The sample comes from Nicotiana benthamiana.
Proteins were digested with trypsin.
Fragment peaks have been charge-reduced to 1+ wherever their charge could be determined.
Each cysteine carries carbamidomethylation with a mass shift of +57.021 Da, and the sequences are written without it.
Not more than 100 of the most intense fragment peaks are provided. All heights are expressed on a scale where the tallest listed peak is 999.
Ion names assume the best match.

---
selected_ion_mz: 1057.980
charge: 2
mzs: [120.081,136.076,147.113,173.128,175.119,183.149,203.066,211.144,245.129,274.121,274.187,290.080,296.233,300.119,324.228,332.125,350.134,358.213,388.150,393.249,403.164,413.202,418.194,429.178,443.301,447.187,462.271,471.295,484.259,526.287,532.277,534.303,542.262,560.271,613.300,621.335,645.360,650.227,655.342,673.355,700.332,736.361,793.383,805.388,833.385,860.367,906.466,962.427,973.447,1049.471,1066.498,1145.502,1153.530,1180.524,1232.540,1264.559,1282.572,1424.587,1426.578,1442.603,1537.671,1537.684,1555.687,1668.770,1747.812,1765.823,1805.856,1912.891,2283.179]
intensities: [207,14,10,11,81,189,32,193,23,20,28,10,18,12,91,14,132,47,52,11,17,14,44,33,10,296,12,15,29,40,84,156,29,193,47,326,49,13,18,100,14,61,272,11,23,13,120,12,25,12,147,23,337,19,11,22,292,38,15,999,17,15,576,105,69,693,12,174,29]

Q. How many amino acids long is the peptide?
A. The peptide is 18 residues long.

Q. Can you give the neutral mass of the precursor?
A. Take the m/z, subtract 1.00728, multiply what remains by 2, and you get 2113.945 Da.

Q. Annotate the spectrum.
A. {"y12": 1442.603, "y15": 1765.823, "y13": 1555.687, "y10": 1153.530, "y5": 621.335, "b4": 447.187, "y11": 1282.572, "y7": 793.383, "immonium F": 120.081, "b5": 560.271, "internal PI": 211.144, "internal PI-CO": 183.149, "y16": 1912.891, "y4": 534.303, "y9": 1066.498, "b3": 350.134, "y8": 906.466, "y14": 1668.770, "b6": 673.355, "internal PII": 324.228, "a5": 532.277, "y1": 175.119, "y15-H2O": 1747.812, "y6": 736.361, "a6": 645.360, "internal FPI": 358.213, "internal PIICE": 613.300, "y12-H2O": 1424.587, "b4-H2O": 429.178, "b2": 203.066, "internal PIIC": 484.259, "b5-H2O": 542.262, "y2": 274.187, "b7": 833.385, "internal FP": 245.129, "y11-H2O": 1264.559, "internal IC": 274.121, "b6-H2O": 655.342, "y13-H2O": 1537.671, "internal ICE": 403.164, "internal FPII": 471.295, "immonium Y": 136.076, "b3-H2O": 332.125, "internal PIICES": 700.332, "internal DSP": 300.119, "b8": 962.427, "a7": 805.388, "internal CE": 290.080}

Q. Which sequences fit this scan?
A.
* SDFPIICESCLGDSPYVR | 0.99

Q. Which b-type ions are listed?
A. b2, b3, b4, b5, b6, b7 and b8.